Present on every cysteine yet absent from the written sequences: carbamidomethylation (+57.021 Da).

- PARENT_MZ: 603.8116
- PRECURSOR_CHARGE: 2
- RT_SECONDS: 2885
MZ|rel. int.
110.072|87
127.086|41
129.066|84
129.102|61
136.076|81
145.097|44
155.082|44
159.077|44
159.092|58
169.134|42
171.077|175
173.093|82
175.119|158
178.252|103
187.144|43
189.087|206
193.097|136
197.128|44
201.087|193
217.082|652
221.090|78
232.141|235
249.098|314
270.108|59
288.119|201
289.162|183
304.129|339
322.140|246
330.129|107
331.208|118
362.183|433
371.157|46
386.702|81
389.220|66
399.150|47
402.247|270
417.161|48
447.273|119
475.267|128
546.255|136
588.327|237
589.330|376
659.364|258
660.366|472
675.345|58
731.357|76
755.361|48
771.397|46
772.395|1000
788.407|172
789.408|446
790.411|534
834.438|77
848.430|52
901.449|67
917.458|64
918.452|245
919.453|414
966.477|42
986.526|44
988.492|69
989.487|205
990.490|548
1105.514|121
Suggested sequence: GYTIPASIDNR
Chance of being right: 0.98
Formula: C52H83N15O18; Calculated mass: 1205.6041 Da; Matched intensity: 23%; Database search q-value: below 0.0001; Precursor neutral mass: 1205.609 Da; Order not shown by the fragments: G1-Y2, A6-D9
Assigned peaks:
175.119  y1
289.162  y2
675.345  y6
772.395  y7
386.702  y7(2+)
986.526  y9
221.090  b2
322.140  b3
918.452  b9
304.129  b3-18
193.097  a2
136.076  immonium Y
Likely also present: TDAEEAWAVGR, charge 2, m/z 602.78; its peaks: b2 217.082, y2 232.141, b3 288.119, y3 331.208, y4 402.247, b4 417.161, y5 588.327, y6 659.364, y7 788.407, y9 988.492

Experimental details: The sample derives from Moorella thermoacetica ATCC 39073. For digestion, trypsin was used. Instrument = Orbitrap Fusion Lumos; fragmentation = HCD.